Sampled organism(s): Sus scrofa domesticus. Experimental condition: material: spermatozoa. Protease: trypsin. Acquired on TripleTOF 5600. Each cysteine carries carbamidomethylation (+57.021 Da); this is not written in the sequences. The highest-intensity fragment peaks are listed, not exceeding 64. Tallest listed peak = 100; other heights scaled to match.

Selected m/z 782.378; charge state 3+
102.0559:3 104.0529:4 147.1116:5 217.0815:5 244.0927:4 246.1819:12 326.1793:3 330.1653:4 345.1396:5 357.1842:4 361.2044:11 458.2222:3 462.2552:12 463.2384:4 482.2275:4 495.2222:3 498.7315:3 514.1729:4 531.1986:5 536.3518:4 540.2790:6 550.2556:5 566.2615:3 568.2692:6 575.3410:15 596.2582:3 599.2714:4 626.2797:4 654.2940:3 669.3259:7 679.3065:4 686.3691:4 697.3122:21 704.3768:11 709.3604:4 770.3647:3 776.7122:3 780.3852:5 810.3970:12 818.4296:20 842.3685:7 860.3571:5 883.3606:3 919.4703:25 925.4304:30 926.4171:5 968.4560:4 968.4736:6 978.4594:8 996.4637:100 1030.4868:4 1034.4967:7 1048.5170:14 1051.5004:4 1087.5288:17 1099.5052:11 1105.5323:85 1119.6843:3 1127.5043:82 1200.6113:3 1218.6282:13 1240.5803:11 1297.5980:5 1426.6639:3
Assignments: y1 = 147.1116 | y2 = 246.1819 | y3 = 361.2044 | y4 = 462.2552 | y5 = 575.3410 | y6 = 704.3768 | y7 = 818.4296 | y8 = 919.4703 | y9 = 1048.5170 | y10 = 1105.5323 | y11 = 1218.6282 | b2 = 217.0815 | b3 = 330.1653 | b5 = 568.2692 | b6 = 697.3122 | b7 = 810.3970 | b8 = 925.4304 | b9 = 996.4637 | b9^2 = 498.7315 | b10 = 1127.5043 | b11 = 1240.5803 | b12 = 1297.5980 | b13 = 1426.6639 | y6-18 = 686.3691 | y9-18 = 1030.4868 | y10-18 = 1087.5288 | y11-18 = 1200.6113 | b5-18 = 550.2556 | b6-18 = 679.3065 | b9-18 = 978.4594 | a5 = 540.2790 | a10 = 1099.5052 | prec-17^3 = 776.7122 | NE internal = 244.0927 | ETN internal = 345.1396 | TNEL internal = 458.2222 | HELD internal = 495.2222 | imm(E) = 102.0559 | imm(M) = 104.0529
First choice: SEITHELDAMIGETNELTDVK (0.99)
Mods: none; Molecular formula: C98H161N25O39S; Calculated mass: 2344.1104 Da; Cleavages seen: 18 of 20; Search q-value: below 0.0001; Residues whose order the peaks leave open: S1-E2, T4-H5